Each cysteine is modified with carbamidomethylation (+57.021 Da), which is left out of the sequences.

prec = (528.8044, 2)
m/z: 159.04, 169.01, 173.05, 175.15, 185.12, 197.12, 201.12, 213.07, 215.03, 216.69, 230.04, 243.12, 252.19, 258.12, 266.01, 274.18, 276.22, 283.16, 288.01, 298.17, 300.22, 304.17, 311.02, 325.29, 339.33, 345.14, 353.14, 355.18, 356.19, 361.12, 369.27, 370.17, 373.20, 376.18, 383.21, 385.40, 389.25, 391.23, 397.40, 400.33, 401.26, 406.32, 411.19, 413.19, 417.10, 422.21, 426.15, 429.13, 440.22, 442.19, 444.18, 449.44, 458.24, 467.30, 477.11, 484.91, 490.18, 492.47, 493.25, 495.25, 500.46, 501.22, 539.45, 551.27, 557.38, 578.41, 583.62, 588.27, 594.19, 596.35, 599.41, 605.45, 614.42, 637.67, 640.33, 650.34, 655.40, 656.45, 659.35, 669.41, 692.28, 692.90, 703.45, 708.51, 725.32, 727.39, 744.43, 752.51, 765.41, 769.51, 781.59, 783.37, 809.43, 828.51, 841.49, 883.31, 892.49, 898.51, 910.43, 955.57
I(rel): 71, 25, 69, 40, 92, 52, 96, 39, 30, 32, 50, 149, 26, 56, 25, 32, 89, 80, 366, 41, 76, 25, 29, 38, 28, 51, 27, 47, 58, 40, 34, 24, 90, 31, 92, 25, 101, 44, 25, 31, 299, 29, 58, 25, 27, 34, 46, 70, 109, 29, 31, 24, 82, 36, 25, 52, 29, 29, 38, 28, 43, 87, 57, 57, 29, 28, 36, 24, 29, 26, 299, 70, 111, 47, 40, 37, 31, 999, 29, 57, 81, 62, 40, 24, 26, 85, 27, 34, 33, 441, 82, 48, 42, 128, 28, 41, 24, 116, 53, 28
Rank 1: TGELGPLLEK
ID confidence: 99%
PTMs: none
Molecular formula: C47H81N11O16
Theoretical neutral mass: 1055.5863 Da
Error: +7.5 ppm
Explained intensity: 48%
Measured neutral mass: 1055.594 Da
Order taken from the database: P6-L7
Ions assigned:
ion	m/z
y2	276.22
y3	389.25
y5	599.41
y6	656.45
y7	769.51
y8	898.51
y9	955.57
b2	159.04
b3	288.01
b4	401.26
b5	458.24
b8	781.59
b9	910.43
y7-NH3	752.51
b4-H2O	383.21
b5-H2O	440.22
b7-H2O	650.34
b9-H2O	892.49
a4	373.20

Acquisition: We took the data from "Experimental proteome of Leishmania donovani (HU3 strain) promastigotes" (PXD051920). Species of origin: Leishmania donovani. Sample details: strain: HU3; material: promastigote cells; time: mid-logarithmic growth phase; medium: RPMI with 10% fetal bovine serum and hemin. Digestion protease: trypsin. The mass spectrometer was LTQ Orbitrap Velos. Fragments were measured at unit resolution, so match them within 0.5 m/z.